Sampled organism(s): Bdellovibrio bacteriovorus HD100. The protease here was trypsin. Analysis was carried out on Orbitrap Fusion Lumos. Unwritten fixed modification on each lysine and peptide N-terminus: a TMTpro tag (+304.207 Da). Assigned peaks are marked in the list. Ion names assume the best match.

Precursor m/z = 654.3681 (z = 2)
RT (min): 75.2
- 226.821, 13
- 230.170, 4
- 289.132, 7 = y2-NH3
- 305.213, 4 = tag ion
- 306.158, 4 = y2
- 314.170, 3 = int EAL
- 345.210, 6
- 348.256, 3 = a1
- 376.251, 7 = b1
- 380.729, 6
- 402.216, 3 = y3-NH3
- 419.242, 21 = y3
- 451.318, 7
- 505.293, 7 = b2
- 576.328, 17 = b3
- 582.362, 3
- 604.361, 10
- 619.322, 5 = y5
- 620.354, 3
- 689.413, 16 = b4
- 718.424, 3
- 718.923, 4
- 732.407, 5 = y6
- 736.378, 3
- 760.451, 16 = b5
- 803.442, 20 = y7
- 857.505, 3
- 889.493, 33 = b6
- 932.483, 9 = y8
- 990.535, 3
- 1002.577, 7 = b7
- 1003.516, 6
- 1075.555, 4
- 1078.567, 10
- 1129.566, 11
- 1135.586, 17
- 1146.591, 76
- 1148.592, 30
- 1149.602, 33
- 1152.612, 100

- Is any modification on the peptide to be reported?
  No.

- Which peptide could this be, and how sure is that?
  #1 AEALAEIMR | firm

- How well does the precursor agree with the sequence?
  The computed m/z is 654.3693; the error is therefore -1.8 ppm.

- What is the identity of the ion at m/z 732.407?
  The ion observed at m/z 732.407 is y6. It represents the last 6 residues (LAEIMR), charge 1+.

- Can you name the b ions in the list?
  b1, b2, b3, b4, b5, b6 and b7.

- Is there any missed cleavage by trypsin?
  Missed sites: 0.